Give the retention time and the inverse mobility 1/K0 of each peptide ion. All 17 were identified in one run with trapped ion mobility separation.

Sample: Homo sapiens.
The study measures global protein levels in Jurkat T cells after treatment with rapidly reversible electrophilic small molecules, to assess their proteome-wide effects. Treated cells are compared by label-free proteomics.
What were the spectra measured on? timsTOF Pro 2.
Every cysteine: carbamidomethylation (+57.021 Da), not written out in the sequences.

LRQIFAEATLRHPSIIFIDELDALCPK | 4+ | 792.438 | 44.6 min | 1.036
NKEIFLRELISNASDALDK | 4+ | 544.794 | 41.3 min | 0.805
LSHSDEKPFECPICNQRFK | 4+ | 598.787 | 24.2 min | 0.861
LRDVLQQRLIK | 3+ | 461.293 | 25.6 min | 0.750
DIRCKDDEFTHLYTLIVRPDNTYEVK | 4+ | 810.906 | 38.7 min | 1.005
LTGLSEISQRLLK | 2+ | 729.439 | 36.4 min | 1.038
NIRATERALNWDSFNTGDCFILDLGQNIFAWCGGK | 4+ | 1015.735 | 52.6 min | 0.927
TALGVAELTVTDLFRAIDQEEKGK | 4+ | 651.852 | 53.3 min | 0.906
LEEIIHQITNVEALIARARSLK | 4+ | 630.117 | 45.4 min | 0.844
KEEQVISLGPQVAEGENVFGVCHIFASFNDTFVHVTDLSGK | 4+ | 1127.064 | 49.9 min | 1.157
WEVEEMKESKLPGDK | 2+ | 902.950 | 27.0 min | 1.079
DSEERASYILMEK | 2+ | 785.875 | 28.6 min | 1.025
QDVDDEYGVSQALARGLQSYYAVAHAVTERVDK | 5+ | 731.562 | 48.6 min | 0.929
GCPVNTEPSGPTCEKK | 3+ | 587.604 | 16.8 min | 0.797
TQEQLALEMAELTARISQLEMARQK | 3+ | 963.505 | 47.0 min | 1.155
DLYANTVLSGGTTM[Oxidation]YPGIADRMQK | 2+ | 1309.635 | 35.9 min | 1.272
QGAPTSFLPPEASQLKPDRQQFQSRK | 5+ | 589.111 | 29.8 min | 0.849